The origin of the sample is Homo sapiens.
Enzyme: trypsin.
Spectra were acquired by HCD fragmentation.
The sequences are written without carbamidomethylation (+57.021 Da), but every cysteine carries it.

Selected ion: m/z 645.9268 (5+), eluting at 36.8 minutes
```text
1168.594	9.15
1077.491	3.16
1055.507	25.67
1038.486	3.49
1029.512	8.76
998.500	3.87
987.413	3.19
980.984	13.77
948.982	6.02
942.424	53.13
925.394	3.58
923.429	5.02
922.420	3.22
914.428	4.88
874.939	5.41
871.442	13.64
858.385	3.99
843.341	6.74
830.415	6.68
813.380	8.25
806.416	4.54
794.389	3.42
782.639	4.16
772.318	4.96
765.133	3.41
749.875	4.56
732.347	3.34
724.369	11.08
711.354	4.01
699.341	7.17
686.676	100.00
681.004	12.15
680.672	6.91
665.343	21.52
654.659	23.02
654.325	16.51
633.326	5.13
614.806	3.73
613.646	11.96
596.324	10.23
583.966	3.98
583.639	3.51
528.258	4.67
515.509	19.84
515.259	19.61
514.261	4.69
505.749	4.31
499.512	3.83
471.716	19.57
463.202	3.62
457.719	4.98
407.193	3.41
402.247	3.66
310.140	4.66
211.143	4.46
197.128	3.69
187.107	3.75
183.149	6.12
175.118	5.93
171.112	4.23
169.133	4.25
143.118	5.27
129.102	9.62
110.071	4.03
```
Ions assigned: immonium H (110.07), a2 (143.12), b2 (171.11), y1 (175.12), int(LP-28) (183.15), int(LP) (211.14), int(PPD) (310.14), y3 (402.25), b7^2 (407.19), b8-17^2 (463.20), b8^2 (471.72), b9^2 (528.26), y5 (596.32), y10^2 (614.81), b11^2 (633.33), y17^3 (654.33), y17^3+i (654.66), y18^3 (686.68), b6 (699.34), y6 (711.35), y19^3 (724.37), y13^2 (749.88), y7-64 (794.39), y14^2 (806.42), b7 (813.38), y7 (858.39), y15^2 (874.94), a8 (914.43), y8-64 (923.43), b8-17 (925.39), b8 (942.42), y17-64^2 (948.98), y17^2 (980.98), y18^2 (1029.51), b9-17 (1038.49), b9 (1055.51), b10 (1168.59)
Candidate: VANREENEILPPDHLNGVKLEM(+15.99)DGHLNR (prob. 0.99)
Modified residues: oxidation on M22 | Molecular formula: C136H221N43O46S | Monoisotopic mass: 3224.5997 Da | Bonds covered: 16 of 27 | Protein's organism: Homo sapiens | Neutral mass: 3224.598 Da